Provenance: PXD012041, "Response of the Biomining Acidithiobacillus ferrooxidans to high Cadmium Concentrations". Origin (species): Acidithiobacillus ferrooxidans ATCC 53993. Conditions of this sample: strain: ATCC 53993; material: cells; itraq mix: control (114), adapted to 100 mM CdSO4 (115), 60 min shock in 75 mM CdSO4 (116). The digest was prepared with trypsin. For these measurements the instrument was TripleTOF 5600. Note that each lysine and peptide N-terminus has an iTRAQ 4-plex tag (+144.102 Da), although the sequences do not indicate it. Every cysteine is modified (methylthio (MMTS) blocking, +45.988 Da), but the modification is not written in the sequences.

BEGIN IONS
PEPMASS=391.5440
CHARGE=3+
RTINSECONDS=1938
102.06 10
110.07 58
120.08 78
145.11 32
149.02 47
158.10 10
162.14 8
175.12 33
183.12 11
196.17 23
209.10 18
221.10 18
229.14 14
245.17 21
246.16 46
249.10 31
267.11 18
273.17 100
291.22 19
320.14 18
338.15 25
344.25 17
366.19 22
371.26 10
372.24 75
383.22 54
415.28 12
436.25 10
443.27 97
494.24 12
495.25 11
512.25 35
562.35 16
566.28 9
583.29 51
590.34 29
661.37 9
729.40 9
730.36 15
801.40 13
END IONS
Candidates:
- QVAFAEHAR | 99%
Modifications: only the fixed ones
Molecular formula: C49[13C]3H81N16[15N]O14
Theoretical neutral mass: 1171.6220 Da
Precursor mass error: -10.1 ppm
Share of listed intensity explained: 83%
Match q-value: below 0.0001
Measured neutral mass: 1171.610 Da
Stretches of unproven order: none
Peak annotations: 102.06: immonium E; 110.07: immonium H; 120.08: immonium F; 145.11: whole tag; 175.12: y1; 209.10: internal HA; 245.17: a1; 246.16: y2; 249.10: internal EH-H2O; 267.11: internal EH; 273.17: b1; 320.14: internal AEH-H2O; 338.15: internal AEH; 344.25: a2; 366.19: y3-NH3; 372.24: b2; 383.22: y3; 415.28: a3; 443.27: b3; 494.24: y4-H2O; 512.25: y4; 562.35: a4; 566.28: y5-NH3; 583.29: y5; 590.34: b4; 661.37: b5; 730.36: y6; 801.40: y7